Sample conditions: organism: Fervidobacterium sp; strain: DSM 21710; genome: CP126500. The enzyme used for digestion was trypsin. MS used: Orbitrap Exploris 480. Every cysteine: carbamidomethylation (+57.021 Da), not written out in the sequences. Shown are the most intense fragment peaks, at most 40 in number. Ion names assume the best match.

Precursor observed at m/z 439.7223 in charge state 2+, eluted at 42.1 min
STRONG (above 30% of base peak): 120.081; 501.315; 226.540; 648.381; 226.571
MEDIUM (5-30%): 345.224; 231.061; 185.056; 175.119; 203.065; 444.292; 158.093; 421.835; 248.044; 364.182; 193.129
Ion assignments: 175.119 = y1, 345.224 = y3, 444.292 = y4, 501.315 = y5, 648.381 = y6, 231.061 = b2, 158.093 = y1-NH3, 203.065 = a2, 120.081 = immonium F
Best hit: DDFGVVAR
P(correct): 99%
Modified residues: none | Elemental formula: C38H59N11O13 | Calculated monoisotopic mass: 877.4294 Da | Precursor error: +0.8 ppm | Intensity explained: 69% | Backbone bonds with an ion: 5 of 7 | Protein: pullulanase (A4H02_06030, A0A1E3G2N4) | Protein positions: 64-71 | Precursor neutral mass: 877.430 Da | Order not shown by the fragments: V6-A7